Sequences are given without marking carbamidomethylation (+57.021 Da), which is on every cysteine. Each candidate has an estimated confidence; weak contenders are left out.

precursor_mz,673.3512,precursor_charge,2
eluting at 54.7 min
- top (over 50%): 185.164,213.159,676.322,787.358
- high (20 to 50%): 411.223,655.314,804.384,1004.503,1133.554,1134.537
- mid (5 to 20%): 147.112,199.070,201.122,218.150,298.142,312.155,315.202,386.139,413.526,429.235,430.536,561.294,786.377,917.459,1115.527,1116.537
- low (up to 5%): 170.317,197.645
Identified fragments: 147.112 is y1 | 218.150 is y2 | 561.294 is y6 | 676.322 is y7 | 804.384 is y8 | 917.459 is y9 | 1004.503 is y10 | 1133.554 is y11 | 213.159 is b2 | 429.235 is b4 | 201.122 is y2-NH3 | 786.377 is y8-H2O | 787.358 is y8-NH3 | 1115.527 is y11-H2O | 1116.537 is y11-NH3 | 411.223 is b4-H2O | 185.164 is a2
Interpretation: VIESIQDGNTAAK
Reliability: 99%
Formula: C56H96N16O22
Calculated mass: 1344.6885 Da
Precursor error: -0.5 ppm
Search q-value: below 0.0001
From protein: Phosphatidylglycerol--prolipoprotein diacylglyceryl transferase (lgt, P60967)
Protein's organism: Bdellovibrio bacteriovorus
Order not shown by the fragments: V1-I2, G8-A11

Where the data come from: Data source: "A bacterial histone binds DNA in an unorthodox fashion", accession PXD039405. Recorded for this sample: organism: Bdellovibrio bacteriovorus; material: cells; extract: whole cell extract; method: Q Exactive, HCD, 120 min gradient. The peptides come from proteins digested with trypsin. Note that fragmentation was by HCD.